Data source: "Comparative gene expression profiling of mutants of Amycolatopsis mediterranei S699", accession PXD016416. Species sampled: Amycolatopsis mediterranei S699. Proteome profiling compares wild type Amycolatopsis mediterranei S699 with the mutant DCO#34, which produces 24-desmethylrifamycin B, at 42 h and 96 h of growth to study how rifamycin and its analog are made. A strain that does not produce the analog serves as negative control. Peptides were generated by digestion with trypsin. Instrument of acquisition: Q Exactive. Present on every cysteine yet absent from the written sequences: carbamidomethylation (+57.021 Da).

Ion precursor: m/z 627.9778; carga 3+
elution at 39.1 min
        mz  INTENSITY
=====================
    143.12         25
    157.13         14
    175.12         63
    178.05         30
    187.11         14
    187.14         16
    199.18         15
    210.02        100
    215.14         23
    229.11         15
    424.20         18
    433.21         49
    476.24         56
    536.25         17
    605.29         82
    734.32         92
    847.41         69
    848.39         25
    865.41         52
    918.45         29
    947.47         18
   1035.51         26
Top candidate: QNGHVITDVALEESVDR
Probability correct: 90%
Chemical formula: C78H128N24O30 | Precursor mass error: -6.0 ppm | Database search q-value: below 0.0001 | From protein: ATP-dependent zinc metalloprotease FtsH (ftsH, A0A9R0UDY3) | Protein's organism: Amycolatopsis mediterranei | Measured neutral mass: 1880.912 Da
What each peak is:
m/z 734.32: y6+
m/z 605.29: y5+
m/z 847.41: y7+
m/z 175.12: y1+
m/z 476.24: y4+
m/z 865.41: b8+
m/z 433.21: b8++
m/z 918.45: y8+
m/z 1035.51: b10+
m/z 848.39: b8-NH3+
m/z 215.14: int. IT
m/z 424.20: y7++
m/z 536.25: b5+
m/z 187.14: int. IT-CO
m/z 187.11: int. SV